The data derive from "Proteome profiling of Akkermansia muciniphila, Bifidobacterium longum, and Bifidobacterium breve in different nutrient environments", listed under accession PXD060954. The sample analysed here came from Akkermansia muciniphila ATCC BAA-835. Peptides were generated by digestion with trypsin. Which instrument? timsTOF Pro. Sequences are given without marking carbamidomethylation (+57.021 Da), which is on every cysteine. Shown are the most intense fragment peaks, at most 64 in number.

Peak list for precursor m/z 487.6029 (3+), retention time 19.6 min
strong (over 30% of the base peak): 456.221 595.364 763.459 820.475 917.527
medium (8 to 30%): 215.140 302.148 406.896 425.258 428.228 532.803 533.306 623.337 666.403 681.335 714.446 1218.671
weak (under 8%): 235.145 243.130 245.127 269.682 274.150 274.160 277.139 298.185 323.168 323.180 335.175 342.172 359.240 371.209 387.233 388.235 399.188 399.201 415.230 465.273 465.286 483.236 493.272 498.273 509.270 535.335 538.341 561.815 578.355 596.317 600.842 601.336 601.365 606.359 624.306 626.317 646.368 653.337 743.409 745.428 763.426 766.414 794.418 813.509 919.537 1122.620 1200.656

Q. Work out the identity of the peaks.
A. 425.258 y3 +IHR, 538.341 y4 +L, 269.682 y4^2, 595.364 y5 +G, 298.185 y5^2, 666.403 y6 +A, 763.459 y7 +P, 820.475 y8 +G, 917.527 y9 +P, 532.803 y10^2 +F, 1218.671 y12 +PG, 406.896 y12^3, 243.130 b2 +EL, 601.336 y12-NH3^2, 215.140 a2, 245.127 int. FP, 302.148 int. PGF, 323.168 int. PGPA, 399.201 int. PGFP, 415.230 int. LPGF, 456.221 int. PGFPG, 493.272 int. PGPAGL, 533.306 y10^2 13C

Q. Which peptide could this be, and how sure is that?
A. ELPGFPGPAGLIHR [confident, 99%]